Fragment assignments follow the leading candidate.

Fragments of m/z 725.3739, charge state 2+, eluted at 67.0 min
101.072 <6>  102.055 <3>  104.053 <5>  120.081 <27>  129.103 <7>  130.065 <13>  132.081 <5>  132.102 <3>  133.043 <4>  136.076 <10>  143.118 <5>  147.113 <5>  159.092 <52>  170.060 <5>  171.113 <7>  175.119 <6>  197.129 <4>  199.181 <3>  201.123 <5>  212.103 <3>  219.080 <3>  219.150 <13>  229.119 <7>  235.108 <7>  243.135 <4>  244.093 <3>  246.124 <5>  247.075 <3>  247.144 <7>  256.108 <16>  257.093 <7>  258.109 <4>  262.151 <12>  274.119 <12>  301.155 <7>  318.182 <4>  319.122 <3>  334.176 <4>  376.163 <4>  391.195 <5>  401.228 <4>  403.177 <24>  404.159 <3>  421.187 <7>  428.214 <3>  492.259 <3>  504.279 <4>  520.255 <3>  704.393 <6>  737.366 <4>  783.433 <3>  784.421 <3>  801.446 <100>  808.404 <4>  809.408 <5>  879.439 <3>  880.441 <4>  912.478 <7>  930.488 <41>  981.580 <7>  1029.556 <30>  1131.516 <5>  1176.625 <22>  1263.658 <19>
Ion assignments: imm E at 102.06 | imm F at 120.08 | imm W at 159.09 | y1 at 175.12 | internal SL at 201.12 | internal FV-CO at 219.15 | internal VE at 229.12 | internal SF at 235.11 | internal IE at 243.14 | a2 at 246.12 | internal FV at 247.14 | b2-H2O at 256.11 | y2 at 262.15 | b2 at 274.12 | internal SFV at 334.18 | y3 at 391.20 | y7^2+ at 401.23 | b3-H2O at 403.18 | b3 at 421.19 | a4 at 492.26 | y4 at 504.28 | b4 at 520.26 | y6 at 704.39 | y7-H2O at 783.43 | y7-NH3 at 784.42 | y7 at 801.45 | y8-H2O at 912.48 | y8 at 930.49 | y9 at 1029.56 | y10 at 1176.63 | y11 at 1263.66
Peptide call: WSFVEPSLIESR
Certainty: very high, 99%
Modifications: none
Theoretical neutral mass: 1448.7300 Da
Precursor mass error: +2.3 ppm
Source protein: Amine oxidase (LOC116296883, A0A6P8HWT9)
Position in protein: 170-181
Neutral mass: 1448.733 Da
Cleavage: one end was not made by the enzyme
Stretches of unproven order: S7-L8

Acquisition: Material from Actinia fragacea was analysed. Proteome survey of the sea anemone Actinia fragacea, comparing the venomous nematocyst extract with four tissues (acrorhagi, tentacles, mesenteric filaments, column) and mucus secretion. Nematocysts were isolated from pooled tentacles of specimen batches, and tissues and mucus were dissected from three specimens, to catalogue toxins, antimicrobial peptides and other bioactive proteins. Sample details: extract: SDT buffer protein extract, trypsin digest. Proteins were proteolysed with trypsin. Data were collected with HCD fragmentation on Q Exactive HF.